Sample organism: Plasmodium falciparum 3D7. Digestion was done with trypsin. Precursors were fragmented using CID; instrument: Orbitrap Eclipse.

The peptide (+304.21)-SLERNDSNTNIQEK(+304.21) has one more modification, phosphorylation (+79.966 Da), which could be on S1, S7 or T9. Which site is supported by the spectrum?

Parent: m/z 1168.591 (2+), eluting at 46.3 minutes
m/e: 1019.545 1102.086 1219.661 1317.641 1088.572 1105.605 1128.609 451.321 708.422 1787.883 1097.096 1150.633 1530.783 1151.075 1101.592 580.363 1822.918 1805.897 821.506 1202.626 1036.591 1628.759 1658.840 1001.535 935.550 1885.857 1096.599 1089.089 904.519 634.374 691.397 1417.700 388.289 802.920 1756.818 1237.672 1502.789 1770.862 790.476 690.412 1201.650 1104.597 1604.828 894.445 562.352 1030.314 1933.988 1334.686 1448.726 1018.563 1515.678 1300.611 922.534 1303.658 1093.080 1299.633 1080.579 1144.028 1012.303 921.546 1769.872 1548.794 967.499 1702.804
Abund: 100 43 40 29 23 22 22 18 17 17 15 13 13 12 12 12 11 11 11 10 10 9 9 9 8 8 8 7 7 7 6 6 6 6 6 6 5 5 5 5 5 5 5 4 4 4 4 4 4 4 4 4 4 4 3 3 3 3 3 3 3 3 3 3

Modification at S7 explains y6 at 1036.591 and y7 at 1150.633; modification at T9 does not. The site that agrees with b5 at 904.519, b6 at 1019.545 and y8 at 1317.641 is S7 and not S1. With the modification at S7, the peptide reads (+304.21)-SLERNDS(+79.97)NTNIQEK(+304.21).

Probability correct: 98%
Fragment annotation:
1019.545,b6
1219.661,y8-H3PO4
1317.641,y8
1088.572,b7-H3PO4
451.321,y1
708.422,y3
1787.883,b13-H3PO4
1150.633,y7
1530.783,b11-H3PO4
580.363,y2
821.506,y4
1036.591,y6
1628.759,b11
1658.840,b12-H3PO4
1001.535,b6-H2O
935.550,y5
1885.857,b13
904.519,b5
634.374,b3
691.397,y3-NH3
1417.700,b10-H3PO4
802.920,y11-H3PO4++
1756.818,b12
790.476,b4
690.412,y3-H2O
1604.828,y11-H3PO4
894.445,b13-H3PO4++
562.352,y2-H2O
1334.686,y9-H3PO4
1448.726,y10-H3PO4
1515.678,b10
1303.658,b9-H3PO4
1299.633,y8-H2O
1702.804,y11